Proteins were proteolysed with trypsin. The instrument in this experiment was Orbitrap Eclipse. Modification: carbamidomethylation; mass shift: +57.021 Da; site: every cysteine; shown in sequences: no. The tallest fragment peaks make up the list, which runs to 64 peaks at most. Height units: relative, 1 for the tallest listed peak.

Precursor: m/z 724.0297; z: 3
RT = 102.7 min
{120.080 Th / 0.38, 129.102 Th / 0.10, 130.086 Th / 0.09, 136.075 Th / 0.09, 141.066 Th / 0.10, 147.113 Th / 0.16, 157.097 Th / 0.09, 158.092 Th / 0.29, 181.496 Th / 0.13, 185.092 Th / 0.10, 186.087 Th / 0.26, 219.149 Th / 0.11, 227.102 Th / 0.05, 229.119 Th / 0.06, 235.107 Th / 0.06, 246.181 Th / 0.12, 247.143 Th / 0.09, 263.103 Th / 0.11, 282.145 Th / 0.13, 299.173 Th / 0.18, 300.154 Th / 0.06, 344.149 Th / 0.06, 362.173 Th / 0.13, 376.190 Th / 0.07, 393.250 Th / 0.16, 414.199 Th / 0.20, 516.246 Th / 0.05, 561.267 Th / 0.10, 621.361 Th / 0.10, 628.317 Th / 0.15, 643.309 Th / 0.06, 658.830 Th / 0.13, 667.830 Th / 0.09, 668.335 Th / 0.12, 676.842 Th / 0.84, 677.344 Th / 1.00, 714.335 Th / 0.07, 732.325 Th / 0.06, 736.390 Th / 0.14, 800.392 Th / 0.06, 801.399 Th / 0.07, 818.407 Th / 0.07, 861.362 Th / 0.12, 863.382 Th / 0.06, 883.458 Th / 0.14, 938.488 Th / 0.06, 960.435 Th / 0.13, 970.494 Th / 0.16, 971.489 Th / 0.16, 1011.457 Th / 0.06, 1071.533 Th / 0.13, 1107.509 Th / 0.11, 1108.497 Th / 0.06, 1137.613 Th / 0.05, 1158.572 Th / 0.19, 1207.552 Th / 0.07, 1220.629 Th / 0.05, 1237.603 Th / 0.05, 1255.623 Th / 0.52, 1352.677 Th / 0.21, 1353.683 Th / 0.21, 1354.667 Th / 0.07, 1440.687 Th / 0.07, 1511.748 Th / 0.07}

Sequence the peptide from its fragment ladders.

With m/z 724.0297 and charge 3+, the precursor has a neutral mass of 2169.067 Da.

y ions read from the C-terminal end; the starting point is water plus a proton (19.018):
y1 147.113: +128.095 = K
y2 246.181: +99.068 = V
y3 393.250: +147.069 = F
y5 621.361: +228.111 = a gap, perhaps D + L/I, or E + V, or M + P
y6 736.390: +115.029 = D
y7 883.458: +147.068 = F
y8 970.494: +87.036 = S
y9 1071.533: +101.039 = T
y10 1158.572: +87.039 = S
y11 1255.623: +97.051 = P
y12 1352.677: +97.054 = P
From the end of the y ladder to the whole peptide (MH+): 817.40 = a gap (residues unknown)

b-ion series, N-terminus onward, starting at 1.007 (a proton):
b2 186.087: +185.080 = a gap, perhaps A + N, or G + Q
b3 299.173: +113.086 = L/I
b4 414.199: +115.026 = D
b5 561.267: +147.068 = F
b(n) 818.407: +257.140 = a gap, perhaps E + K, or R + T

Reading, N- to C-terminus: [185.080]LDF[257.140]PPSTSFD[228.111]FVK (unresolved stretches are given as masses). Any L could be I.

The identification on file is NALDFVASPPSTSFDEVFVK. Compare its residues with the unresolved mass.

The gap of 185.080 is NA, calculated 185.080.
The gap of 257.140 is VAS, calculated 257.138.
The gap of 228.111 is EV, calculated 228.111.
Whole peptide: calculated 2169.063 Da, measured 2169.067.

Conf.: secure
Assigned peaks: imm F (120.08), y1-H2O (129.10), y1-NH3 (130.09), y1 (147.11), internal SP-CO (157.10), a2 (158.09), internal SP (185.09), b2 (186.09), internal FV-CO (219.15), internal LD (229.12), internal SF (235.11), y2 (246.18), internal FV (247.14), internal DF (263.10), b3-NH3 (282.15), b3 (299.17), internal ALD (300.15), internal DEV (344.15), internal DFV (362.17), internal LDF (376.19), y3 (393.25), b4 (414.20), b5 (561.27), y5 (621.36), y11++ (628.32), b6-NH3 (643.31), y12-H2O++ (667.83), y12-NH3++ (668.34), y12++ (676.84), y12++ M+1 (677.34), y6 (736.39), b8-H2O (800.39), b8 (818.41), y7 (883.46), y8 (970.49), y8 M+1 (971.49), y9 (1071.53), y10 (1158.57), y11-H2O (1237.60), y11 (1255.62), y12 (1352.68), y12 M+1 (1353.68)